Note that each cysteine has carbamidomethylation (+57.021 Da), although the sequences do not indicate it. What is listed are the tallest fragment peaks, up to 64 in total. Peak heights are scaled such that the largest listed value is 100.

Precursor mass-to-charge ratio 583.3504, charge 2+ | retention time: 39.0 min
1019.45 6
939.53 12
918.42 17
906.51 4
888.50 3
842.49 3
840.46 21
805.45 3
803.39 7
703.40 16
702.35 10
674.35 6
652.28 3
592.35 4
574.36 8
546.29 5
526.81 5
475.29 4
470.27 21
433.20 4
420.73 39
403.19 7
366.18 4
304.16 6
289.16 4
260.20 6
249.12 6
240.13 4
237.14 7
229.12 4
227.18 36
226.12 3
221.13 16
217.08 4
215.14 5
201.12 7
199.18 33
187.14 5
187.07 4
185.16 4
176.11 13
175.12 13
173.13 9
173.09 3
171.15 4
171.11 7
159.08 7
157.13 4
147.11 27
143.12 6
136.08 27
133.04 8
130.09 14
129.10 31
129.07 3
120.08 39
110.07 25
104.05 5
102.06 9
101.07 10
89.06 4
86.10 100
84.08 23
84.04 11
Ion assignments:
m/z 147.11: y1 +K
m/z 260.20: y2 +L
m/z 475.29: y4 +NT
m/z 574.36: y5 +V
m/z 703.40: y6 +E
m/z 840.46: y7 +H
m/z 420.73: y7++
m/z 939.53: y8 +V
m/z 470.27: y8++
m/z 526.81: y9++ +L
m/z 227.18: b2 +LL
m/z 592.35: b5 +VHE
m/z 129.10: y1-H2O
m/z 130.09: y1-NH3
m/z 888.50: b8-H2O
m/z 199.18: a2
m/z 187.14: internal-TL-CO
m/z 201.12: internal-EV-CO
m/z 215.14: internal-TL
m/z 229.12: internal-EV
m/z 237.14: internal-VH
m/z 366.18: internal-VHE
m/z 84.04: imm E-H2O
m/z 84.08: imm K-NH3
m/z 86.10: imm L/I
m/z 102.06: imm E
m/z 110.07: imm H
Leading candidate: LLVHEVNTLK (almost certain, 99%)
Mods: none | Elemental formula: C53H92N14O15 | Calculated mass: 1164.6867 Da | Error: -0.4 ppm | Intensity explained: 63% | Backbone bonds with an ion: 8 of 9 | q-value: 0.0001

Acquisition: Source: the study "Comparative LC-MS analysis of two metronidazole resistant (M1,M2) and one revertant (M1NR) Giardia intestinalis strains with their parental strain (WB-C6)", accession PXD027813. Derived from Giardia lamblia ATCC 50803. Proteomic comparison of two UV-mutagenesis-derived, in vitro selected metronidazole-resistant Giardia intestinalis lines (M1, M2) and a spontaneous sensitive revertant (M1NR) with their parental line WB-C6, to find changes underlying metronidazole resistance. Four replicates per line were grown without metronidazole; M1 was also grown with 20 µM metronidazole. Sample details: material: trophozoite cells; medium: TYI-S-33; strain: WB-C6; genotype: parental, metronidazole sensitive. The protein sample was treated with trypsin for digestion. Spectra were acquired by HCD fragmentation; the instrument was Q Exactive Plus.